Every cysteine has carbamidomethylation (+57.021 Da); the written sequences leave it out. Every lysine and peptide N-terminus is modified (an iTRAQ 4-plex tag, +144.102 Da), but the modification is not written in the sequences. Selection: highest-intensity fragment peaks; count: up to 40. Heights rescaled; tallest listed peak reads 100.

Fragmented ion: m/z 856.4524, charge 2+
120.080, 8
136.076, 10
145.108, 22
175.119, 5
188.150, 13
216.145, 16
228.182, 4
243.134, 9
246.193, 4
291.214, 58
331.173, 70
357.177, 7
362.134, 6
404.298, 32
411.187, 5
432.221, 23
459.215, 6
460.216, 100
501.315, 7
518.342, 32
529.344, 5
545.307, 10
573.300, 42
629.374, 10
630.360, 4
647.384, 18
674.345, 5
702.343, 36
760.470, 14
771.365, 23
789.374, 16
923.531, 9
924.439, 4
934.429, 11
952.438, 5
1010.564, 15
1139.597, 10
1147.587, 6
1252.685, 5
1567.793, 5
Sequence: ADEIESYLENLK
Estimated confidence: confident
Modified residues: only the fixed ones
Calculated monoisotopic mass: 1710.8920 Da
Mass error: -1.0 ppm
Bonds covered: 11 of 11
Species: Mus musculus
Explained peaks: 291.214 y1+; 404.298 y2+; 518.342 y3+; 647.384 y4+; 760.470 y5+; 923.531 y6+; 1010.564 y7+; 1139.597 y8+; 1252.685 y9+; 216.145 b1+; 331.173 b2+; 460.216 b3+; 573.300 b4+; 702.343 b5+; 789.374 b6+; 952.438 b7+; 501.315 y3-NH3+; 629.374 y4-H2O+; 630.360 y4-NH3+; 771.365 b6-H2O+; 934.429 b7-H2O+; 188.150 a1+; 432.221 a3+; 545.307 a4+; 674.345 a5+; 924.439 a7+; 243.134 int(EI); 357.177 int(LEN); 136.076 Y immonium; 145.108 cleaved tag

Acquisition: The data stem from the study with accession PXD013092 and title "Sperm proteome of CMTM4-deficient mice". Sample: Mus musculus. Recorded for this sample: material: sperm; itraq mix: Cmtm4 knockout and wild type. The protease used was trypsin. Instrument: Q Exactive.